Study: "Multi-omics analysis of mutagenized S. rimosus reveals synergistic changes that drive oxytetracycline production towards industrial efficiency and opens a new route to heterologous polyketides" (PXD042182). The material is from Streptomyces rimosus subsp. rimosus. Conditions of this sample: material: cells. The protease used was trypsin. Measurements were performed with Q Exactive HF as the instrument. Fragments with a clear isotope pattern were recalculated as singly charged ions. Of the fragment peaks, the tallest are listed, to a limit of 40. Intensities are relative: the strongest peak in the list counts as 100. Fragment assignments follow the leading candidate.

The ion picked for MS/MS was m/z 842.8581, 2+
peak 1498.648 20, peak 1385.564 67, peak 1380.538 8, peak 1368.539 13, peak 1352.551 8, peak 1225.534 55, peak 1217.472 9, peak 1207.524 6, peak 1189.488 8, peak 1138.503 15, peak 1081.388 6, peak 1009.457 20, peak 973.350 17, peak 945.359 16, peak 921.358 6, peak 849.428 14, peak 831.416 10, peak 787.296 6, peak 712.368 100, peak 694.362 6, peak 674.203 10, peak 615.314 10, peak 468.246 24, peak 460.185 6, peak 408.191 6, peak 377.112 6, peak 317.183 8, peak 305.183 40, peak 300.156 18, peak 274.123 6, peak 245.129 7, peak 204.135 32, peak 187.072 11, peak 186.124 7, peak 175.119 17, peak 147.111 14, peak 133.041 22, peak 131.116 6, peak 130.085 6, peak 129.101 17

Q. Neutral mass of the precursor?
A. First m/z − 1.00728, then × 2: 1683.702 Da.

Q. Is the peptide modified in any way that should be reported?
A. Yes, modified as follows: carbamidomethylation on C4 and carbamidomethylation on C7.

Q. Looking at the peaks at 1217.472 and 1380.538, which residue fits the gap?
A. The distance between the peaks is 163.066, which fits the residue mass of tyrosine (Y), 163.063.

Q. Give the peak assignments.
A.
- y1-NH3, 130.085
- y1, 147.111
- y2-H2O, 186.124
- b2, 187.072
- y2, 204.135
- int PF, 245.129
- int IC[+57.0215], 274.123
- b3, 300.156
- y3, 305.183
- int C[+57.0215]SE, 377.112
- int PFY, 408.191
- b4, 460.185
- y4, 468.246
- y5, 615.314
- y6-H2O, 694.362
- y6, 712.368
- y7-H2O, 831.416
- y7, 849.428
- a8, 945.359
- b8, 973.350
- y8, 1009.457
- y9, 1138.503
- y10-H2O, 1207.524
- b10, 1217.472
- y10, 1225.534
- a11, 1352.551
- y11-NH3, 1368.539
- b11, 1380.538
- y11, 1385.564
- y12, 1498.648

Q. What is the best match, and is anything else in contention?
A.
1. ADIC[+57.0215]SEC[+57.0215]HPFYTGK - confident

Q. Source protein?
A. Large ribosomal subunit protein bL31 (rpmE1, A0ABY3Z3E3), residues 35 to 48.

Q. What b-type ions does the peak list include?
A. b2, b3, b4, b8, b10 and b11.

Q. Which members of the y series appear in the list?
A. y1, y2, y3, y4, y5, y6, y7, y8, y9, y10, y11 and y12.

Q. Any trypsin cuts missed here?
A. Zero missed sites.